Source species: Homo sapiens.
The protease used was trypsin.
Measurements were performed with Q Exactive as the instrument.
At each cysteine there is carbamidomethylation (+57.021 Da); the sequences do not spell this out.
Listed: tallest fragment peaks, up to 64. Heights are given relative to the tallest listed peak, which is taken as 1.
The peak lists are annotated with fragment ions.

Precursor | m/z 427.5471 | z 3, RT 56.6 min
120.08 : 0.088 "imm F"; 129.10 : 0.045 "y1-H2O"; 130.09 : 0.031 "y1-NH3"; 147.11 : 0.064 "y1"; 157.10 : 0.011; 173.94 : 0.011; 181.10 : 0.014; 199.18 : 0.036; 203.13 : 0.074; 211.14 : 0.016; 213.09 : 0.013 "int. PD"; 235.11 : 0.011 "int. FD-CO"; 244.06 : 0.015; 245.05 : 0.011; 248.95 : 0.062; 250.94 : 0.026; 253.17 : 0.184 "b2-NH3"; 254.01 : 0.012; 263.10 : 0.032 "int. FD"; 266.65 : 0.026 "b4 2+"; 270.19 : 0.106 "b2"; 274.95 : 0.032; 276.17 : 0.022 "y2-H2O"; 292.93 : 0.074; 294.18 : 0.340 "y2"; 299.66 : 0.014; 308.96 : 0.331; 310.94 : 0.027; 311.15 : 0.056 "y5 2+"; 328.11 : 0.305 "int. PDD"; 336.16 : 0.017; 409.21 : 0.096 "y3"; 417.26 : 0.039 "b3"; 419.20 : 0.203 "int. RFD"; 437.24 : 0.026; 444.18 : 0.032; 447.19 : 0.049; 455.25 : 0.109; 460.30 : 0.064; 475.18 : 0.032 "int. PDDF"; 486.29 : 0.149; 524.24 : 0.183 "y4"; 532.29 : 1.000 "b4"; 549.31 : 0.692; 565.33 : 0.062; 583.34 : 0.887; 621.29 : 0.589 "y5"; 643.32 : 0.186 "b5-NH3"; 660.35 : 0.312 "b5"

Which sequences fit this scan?
LRFDQPDDFK - almost certain

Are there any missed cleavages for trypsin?
Yes, 1; the enzyme did not cut after R2.

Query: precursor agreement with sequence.
Theoretical m/z 427.5472; mass error -0.2 ppm.

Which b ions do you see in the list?
b2, b3, b4 and b5.